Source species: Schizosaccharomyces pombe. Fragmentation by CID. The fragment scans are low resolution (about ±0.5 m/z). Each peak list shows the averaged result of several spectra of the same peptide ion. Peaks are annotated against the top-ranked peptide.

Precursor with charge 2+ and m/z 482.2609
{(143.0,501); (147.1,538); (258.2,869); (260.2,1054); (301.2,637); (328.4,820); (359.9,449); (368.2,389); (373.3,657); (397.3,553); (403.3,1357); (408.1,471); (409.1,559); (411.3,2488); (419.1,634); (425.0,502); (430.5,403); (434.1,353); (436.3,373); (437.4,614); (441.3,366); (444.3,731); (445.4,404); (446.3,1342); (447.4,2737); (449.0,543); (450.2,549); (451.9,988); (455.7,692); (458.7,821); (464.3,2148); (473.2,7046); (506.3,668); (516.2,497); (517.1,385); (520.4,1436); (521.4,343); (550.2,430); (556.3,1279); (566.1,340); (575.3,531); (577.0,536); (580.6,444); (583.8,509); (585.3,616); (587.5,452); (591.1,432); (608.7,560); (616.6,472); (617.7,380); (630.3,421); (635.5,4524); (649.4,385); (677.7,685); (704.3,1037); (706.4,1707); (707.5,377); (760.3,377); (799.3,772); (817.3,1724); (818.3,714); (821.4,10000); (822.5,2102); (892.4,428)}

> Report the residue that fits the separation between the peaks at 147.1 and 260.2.
It works out to 113.1, which fits leucine or isoleucine (L/I) (residue mass 113.1).

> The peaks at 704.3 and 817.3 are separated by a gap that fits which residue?
The difference is 113.0, which corresponds to leucine or isoleucine (L/I), residue mass 113.1.

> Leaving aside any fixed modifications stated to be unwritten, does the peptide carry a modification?
Nope.

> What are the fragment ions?
147.1 y1 +K, 260.2 y2 +L, 373.3 y3 +I, 635.5 y5 +FD, 706.4 y6 +A, 821.4 y7 +D, 411.3 y7^2, 892.4 y8 +A, 143.0 b2 +AA, 258.2 b3 +D, 704.3 b7, 817.3 b8 +L, 799.3 b8-18, 473.2 precursor-18^2, 707.5 y6 M+1, 818.3 b8 M+1, 822.5 y7 M+1

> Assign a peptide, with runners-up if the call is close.
AADAFDILK
Estimated probability: 98%